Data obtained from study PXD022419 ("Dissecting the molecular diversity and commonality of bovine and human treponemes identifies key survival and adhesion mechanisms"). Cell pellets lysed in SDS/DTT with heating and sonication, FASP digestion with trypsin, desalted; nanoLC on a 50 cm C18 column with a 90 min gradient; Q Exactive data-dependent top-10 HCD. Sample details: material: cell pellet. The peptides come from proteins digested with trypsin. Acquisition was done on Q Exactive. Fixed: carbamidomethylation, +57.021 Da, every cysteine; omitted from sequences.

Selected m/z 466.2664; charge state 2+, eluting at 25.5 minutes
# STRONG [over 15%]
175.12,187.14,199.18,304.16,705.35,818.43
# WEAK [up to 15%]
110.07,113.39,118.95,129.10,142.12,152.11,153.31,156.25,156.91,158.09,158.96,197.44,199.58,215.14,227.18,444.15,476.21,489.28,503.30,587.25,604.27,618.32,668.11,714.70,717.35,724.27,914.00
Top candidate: ILSENTVR (prob. 99%)
PTMs: none | Molecular formula: C39H70N12O14 | Mass error: +5.1 ppm | Cleavages seen: 4 of 7 | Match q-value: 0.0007 | Neutral mass: 930.518 Da
Ion assignments:
705.35  y6
199.18  a2
175.12  y1
227.18  b2
489.28  y4
618.32  y5
158.09  y1-NH3